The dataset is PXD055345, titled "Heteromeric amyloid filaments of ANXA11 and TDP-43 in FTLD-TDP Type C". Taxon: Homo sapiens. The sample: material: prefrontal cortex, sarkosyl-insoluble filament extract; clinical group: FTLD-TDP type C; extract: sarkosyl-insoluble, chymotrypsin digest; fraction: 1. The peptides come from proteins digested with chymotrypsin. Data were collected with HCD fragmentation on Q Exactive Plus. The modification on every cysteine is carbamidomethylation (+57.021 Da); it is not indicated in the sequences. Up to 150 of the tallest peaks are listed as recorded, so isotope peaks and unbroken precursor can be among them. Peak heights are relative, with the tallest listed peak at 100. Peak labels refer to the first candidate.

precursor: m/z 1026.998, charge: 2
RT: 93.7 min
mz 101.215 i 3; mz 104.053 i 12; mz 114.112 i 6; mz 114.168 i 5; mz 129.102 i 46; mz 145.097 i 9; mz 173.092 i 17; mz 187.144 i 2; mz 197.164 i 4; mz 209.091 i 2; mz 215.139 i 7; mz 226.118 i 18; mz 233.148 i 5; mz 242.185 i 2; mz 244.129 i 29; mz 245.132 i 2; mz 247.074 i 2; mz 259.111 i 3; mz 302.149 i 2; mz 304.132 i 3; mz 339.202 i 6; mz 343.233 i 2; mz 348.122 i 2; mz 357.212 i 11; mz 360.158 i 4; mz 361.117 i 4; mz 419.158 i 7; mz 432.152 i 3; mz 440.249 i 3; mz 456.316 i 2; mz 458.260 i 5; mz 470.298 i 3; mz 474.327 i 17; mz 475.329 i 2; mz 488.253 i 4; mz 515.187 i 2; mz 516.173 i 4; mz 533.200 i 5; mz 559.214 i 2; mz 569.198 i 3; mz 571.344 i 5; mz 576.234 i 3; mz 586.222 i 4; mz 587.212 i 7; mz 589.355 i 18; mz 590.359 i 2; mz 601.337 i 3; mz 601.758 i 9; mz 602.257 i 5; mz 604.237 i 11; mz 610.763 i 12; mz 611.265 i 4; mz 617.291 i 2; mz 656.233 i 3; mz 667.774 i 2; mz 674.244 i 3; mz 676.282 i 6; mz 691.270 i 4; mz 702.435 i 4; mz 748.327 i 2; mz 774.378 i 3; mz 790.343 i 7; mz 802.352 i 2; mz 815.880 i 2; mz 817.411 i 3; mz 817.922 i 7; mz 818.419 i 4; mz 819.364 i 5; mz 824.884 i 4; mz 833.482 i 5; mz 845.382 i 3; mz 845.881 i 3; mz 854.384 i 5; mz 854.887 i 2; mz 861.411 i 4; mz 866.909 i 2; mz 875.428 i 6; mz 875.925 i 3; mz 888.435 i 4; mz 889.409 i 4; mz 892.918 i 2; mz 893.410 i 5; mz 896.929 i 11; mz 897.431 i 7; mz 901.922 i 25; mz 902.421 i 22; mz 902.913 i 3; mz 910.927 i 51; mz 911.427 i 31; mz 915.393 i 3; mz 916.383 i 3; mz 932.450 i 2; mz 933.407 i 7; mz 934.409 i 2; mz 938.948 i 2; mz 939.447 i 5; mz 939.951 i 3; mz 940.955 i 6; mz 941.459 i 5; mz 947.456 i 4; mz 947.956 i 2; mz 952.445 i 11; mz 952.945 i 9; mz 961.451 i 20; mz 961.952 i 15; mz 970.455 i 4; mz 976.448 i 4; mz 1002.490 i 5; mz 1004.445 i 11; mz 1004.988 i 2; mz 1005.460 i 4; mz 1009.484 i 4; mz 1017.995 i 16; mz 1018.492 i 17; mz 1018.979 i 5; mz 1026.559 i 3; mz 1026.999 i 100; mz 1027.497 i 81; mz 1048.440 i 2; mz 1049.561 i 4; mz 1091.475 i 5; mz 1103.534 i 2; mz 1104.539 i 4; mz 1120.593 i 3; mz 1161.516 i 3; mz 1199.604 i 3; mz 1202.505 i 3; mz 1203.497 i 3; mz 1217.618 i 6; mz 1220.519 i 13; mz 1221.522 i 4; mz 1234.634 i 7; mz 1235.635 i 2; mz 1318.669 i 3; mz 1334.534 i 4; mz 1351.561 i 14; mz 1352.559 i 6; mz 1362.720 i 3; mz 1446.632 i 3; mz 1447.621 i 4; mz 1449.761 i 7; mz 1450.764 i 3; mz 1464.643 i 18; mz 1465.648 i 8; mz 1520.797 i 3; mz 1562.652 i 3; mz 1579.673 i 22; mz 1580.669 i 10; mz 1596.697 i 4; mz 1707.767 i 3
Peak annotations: Imm-M (104.053), a2 (145.097), b2 (173.092), y2-H2O (215.139), y2 (233.148), internal-KL (242.185), internal-DK (244.129), internal-MI (245.132), internal-MD (247.074), b3 (304.132), internal-KLT (343.233), internal-SEM (348.122), internal-IDK (357.212), internal-MID (360.158), internal-MDN (361.117), b4 (419.158), internal-AMDN (432.152), y4-H2O (456.316), internal-DKLT (458.260), internal-IDKL (470.298), y4 (474.327), y4 iso1 (475.329), internal-MIDK (488.253), b5-H2O (515.187), b5-NH3 (516.173), b5 (533.200), y5-H2O (571.344), b6-H2O (586.222), b6-NH3 (587.212), y5 (589.355), y5 iso1 (590.359), b12-H2O(2+) (601.758), b12-H2O(2+) iso1 (602.257), b6 (604.237), b12(2+) (610.763), b12(2+) iso1 (611.265), b13-NH3(2+) (667.774), b7-NH3 (674.244), b13(2+) (676.282), b7 (691.270), y6 (702.435), b15(2+) (790.343), y15(2+) (817.922), y15(2+) iso1 (818.419), b8 (819.364), y7 (833.482), b16-H2O(2+) (845.382), b16-H2O(2+) iso1 (845.881), b16(2+) (854.384), b16(2+) iso1 (854.887), y16(2+) (875.428), y16(2+) iso1 (875.925), b17-H2O(2+) (901.922), b17-H2O(2+) iso1 (902.421), b17(2+) (910.927), b17(2+) iso1 (911.427), b9-H2O (915.393), b9-NH3 (916.383), y17-NH3(2+) (932.450), b9 (933.407), b9 iso1 (934.409), y17(2+) (940.955), y17(2+) iso1 (941.459), b18-H2O(2+) (952.445), b18-H2O(2+) iso1 (952.945), b18(2+) (961.451), b18(2+) iso1 (961.952), a10 (976.448), b10 (1004.445), parent-H2O(2+) (1017.995), parent-H2O(2+) iso1 (1018.492), parent(2+) (1026.999), parent(2+) iso1 (1027.497), y9 (1049.561), b11 (1091.475), y10 (1120.593), b12-H2O (1202.505), b12-NH3 (1203.497), b12 (1220.519), b12 iso1 (1221.522), y11 (1234.634), y11 iso1 (1235.635), b13-NH3 (1334.534), b13 (1351.561), b13 iso1 (1352.559), y12 (1362.720), b14-H2O (1446.632), b14-NH3 (1447.621), y13 (1449.761), y13 iso1 (1450.764), b14 (1464.643), b14 iso1 (1465.648), y14 (1520.797), b15-NH3 (1562.652), b15 (1579.673), b15 iso1 (1580.669), b16 (1707.767)
Interpretation: TAMDNASKNASEMIDKLTL (very high, 99%)
Mods: none | Calculated monoisotopic mass: 2051.9867 Da | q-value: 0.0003 | Protein: ATP synthase F(1) complex subunit gamma, mitochondrial (ATP5F1C, P36542) | Observed mass: 2051.981 Da | Termini: one end was not made by the enzyme | Order taken from the database: T1-A2